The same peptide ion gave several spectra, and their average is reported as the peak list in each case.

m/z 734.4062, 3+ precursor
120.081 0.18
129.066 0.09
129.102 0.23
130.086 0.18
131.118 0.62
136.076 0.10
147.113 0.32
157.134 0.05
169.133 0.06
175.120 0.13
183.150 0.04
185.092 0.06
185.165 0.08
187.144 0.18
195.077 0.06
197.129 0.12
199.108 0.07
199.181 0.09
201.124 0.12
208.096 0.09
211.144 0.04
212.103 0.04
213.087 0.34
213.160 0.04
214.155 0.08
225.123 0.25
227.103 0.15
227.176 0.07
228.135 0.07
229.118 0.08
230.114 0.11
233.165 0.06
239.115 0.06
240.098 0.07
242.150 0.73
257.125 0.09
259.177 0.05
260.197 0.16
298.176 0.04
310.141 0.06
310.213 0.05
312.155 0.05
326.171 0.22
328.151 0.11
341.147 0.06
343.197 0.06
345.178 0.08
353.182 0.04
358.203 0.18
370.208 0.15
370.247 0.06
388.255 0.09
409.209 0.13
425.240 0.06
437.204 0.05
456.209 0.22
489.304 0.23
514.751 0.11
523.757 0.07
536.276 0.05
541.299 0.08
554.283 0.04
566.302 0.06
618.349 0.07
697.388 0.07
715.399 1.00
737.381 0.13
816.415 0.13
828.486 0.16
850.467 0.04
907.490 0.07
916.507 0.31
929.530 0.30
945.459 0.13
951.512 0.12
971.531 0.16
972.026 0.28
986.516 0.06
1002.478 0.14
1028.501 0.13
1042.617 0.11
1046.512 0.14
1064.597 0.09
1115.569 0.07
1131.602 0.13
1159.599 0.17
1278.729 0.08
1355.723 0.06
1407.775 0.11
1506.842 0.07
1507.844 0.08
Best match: LQQPDIVETLITLPETQLK + a sodium ion in place of a proton (+21.982 Da) (site open)
Reliability: 0.99
Matched peaks: 715.399 y6, 242.150 b2, 213.087 int(PD), 147.113 y1, 916.507 y16(2+), 929.530 y8, 972.026 y17-17(2+), 225.123 b2-17, 489.304 y4, 129.102 y1-18, 326.171 int(PDI), 456.209 int(PETQ), 130.086 y1-17, 358.203 y6(2+), 1159.599 b10, 828.486 y7, 971.531 y17-18(2+), 260.197 y2, 370.208 b3, 227.103 int(PE), 1046.512 b9, 1131.602 a10, 1028.501 b9-18, 945.459 b8, 201.124 int(DI-28), 1407.775 y12, 328.151 int(PET), 230.114 int(TQ), 1042.617 y9, 199.181 int(LI-28), 257.125 int(QQ), 388.255 y3, 214.155 a2, 229.118 int(DI), 185.165 int(IV-28), 1507.844 y13 isotope, 1506.842 y13, 199.108 int(PE-28), 697.388 y6-18, 227.176 int(LI), 618.349 y5, 185.092 int(PD-28), 425.240 int(PDIV), 343.197 int(TQL), 370.247 y3-18, 310.141 int(PET-18), 1355.723 b12-18, 341.147 int(QPD), 212.103 int(TQ-18), 211.144 int(LP), 213.160 int(IV), 183.150 int(LP-28), 353.182 b3-17

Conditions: Derived from Escherichia coli. Peptides were fragmented with HCD.